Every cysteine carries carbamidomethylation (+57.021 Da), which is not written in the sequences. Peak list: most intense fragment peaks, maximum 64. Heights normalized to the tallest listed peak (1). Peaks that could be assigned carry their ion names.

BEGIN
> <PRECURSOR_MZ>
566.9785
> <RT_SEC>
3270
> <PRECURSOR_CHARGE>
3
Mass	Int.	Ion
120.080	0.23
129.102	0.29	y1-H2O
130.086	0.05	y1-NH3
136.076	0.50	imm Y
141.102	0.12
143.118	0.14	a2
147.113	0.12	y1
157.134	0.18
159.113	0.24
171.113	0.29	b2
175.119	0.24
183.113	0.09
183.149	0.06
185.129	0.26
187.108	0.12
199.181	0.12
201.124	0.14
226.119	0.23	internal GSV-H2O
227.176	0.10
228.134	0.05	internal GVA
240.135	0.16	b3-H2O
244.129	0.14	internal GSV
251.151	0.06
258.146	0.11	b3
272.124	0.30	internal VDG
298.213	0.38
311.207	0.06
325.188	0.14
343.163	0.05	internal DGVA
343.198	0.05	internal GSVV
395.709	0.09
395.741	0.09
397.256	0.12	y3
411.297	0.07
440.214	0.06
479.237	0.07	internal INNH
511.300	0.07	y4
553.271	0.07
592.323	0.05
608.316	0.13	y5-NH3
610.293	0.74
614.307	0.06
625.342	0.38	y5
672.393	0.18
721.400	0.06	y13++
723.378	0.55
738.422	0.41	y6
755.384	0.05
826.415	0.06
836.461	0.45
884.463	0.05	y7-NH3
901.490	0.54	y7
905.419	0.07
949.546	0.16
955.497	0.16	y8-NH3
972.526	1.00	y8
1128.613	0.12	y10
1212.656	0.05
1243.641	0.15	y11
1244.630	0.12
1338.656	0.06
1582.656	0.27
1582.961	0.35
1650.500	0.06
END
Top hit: LGSVVDGVAYINNHLK (confidence 0.99)
Modifications: none | Molecular formula: C76H123N21O23 | Theoretical neutral mass: 1697.9101 Da | Matched intensity: 48% | Bonds covered: 11 of 15 | Protein's organism: Schistosoma mansoni | Precursor neutral mass: 1697.914 Da | Stretches of unproven order: L1-G2, G7-V8, H14-L15

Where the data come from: Sampled organism(s): Schistosoma mansoni. The sample: material: esophageal fragment; time: adult, 45 days after mouse infection. Protease for the digest: trypsin.